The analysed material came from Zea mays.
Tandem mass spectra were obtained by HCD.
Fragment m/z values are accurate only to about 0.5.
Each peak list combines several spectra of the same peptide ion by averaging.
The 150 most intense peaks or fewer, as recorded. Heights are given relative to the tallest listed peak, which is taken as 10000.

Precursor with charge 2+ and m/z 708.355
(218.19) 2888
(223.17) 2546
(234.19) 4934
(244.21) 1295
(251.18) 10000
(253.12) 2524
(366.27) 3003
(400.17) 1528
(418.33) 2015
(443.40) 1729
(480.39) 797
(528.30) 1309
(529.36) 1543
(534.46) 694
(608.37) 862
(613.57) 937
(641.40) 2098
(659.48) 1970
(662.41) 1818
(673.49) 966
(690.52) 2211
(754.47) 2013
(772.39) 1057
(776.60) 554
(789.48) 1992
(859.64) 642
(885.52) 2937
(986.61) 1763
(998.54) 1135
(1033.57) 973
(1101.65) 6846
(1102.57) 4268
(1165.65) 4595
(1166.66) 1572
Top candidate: IHDQM(+15.99)IMLEAAK, probability 0.99
Modified residues: oxidation on M5 | Formula: C60H102N16O19S2 | Calculated mass: 1414.6949 Da | Matched intensity: 50% | Bond coverage: 7 of 11 | Residues the ladder does not order: I1-H2, Q4-M5, E9-A10, A11-K12
What each peak is:
218.19	y2+
223.17	a2+
251.18	b2+
366.27	b3+
418.33	y4+
443.40	b7++
641.40	b5+
662.41	y6+
754.47	b6+
885.52	b7+
998.54	b8+
1033.57	y9-NH3+
1165.65	y10+
1166.66	y10+ iso1